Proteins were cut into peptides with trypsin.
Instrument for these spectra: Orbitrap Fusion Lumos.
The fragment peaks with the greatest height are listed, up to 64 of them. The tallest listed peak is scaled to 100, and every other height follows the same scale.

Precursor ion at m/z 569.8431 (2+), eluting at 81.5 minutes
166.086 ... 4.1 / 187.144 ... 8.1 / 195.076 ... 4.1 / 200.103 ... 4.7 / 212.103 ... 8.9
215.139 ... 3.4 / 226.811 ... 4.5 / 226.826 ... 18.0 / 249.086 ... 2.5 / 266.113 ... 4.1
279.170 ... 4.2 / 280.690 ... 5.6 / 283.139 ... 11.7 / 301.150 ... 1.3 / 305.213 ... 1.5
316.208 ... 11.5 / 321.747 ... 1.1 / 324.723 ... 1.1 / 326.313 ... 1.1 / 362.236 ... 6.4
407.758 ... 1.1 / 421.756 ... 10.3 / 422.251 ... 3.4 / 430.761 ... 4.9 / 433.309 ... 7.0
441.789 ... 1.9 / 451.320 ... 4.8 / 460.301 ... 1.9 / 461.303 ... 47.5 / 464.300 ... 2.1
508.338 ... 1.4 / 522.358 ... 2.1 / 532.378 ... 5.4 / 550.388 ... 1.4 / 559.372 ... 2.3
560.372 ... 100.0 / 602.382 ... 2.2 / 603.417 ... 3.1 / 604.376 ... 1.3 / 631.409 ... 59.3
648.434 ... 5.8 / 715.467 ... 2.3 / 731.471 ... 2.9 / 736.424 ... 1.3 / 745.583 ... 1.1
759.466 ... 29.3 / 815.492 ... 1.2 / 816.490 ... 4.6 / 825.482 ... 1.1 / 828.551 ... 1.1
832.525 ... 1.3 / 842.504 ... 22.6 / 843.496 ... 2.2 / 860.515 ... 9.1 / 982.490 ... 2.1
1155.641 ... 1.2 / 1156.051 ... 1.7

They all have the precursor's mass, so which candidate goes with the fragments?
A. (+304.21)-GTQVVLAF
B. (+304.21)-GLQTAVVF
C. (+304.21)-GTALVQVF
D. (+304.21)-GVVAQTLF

(+304.21)-GVVAQTLF (D). Number of matched b and y ions: 2 for A, 2 for B, 2 for C and 8 for D.

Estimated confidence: 99%
Peak labels: 166.09: y1, 187.14: int TL-CO, 200.10: int AQ, 215.14: int TL, 279.17: y2, 283.14: int AQT-H2O, 301.15: int AQT, 305.21: tag ion, 362.24: b1, 433.31: a2, 461.30: b2, 532.38: a3, 560.37: b3, 603.42: a4, 631.41: b4, 731.47: a5, 759.47: b5, 832.53: a6, 842.50: b6-H2O, 843.50: b6-NH3, 860.52: b6